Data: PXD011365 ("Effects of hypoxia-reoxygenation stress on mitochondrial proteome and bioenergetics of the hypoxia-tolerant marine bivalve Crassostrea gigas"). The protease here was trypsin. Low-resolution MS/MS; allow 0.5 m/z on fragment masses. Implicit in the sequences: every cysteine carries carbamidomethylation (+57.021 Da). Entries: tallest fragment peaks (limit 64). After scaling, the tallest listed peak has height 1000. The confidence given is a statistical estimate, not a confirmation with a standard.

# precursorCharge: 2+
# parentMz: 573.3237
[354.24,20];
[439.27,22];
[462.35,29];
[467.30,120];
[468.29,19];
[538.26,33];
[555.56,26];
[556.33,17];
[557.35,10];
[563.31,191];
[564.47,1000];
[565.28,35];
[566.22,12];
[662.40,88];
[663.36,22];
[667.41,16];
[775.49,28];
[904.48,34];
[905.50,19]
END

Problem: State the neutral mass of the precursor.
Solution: Neutral mass = 2 × (m/z − 1.00728) = 1144.633 Da.

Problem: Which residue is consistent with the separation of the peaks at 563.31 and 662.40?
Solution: The gap is 99.09, which matches valine (V), residue mass 99.07.

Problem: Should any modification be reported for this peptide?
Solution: No modifications to list.

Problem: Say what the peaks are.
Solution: 462.35 (y4); 467.30 (b4-NH3); 468.29 (b4-NH3 isotope); 563.31 (y5); 564.47 (p-H2O 2+); 662.40 (y6); 663.36 (y6 isotope); 667.41 (b6-NH3); 775.49 (y7); 904.48 (y8); 905.50 (y8 isotope)

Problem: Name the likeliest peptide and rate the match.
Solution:
1. QLELVTSEVK	confident, 99%

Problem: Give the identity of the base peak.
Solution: Ion p-H2O 2+ is the peak at m/z 564.47: the whole peptide after loss of water.

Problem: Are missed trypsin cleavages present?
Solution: Missed sites: 0.

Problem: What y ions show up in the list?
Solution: y4, y5, y6, y7 and y8.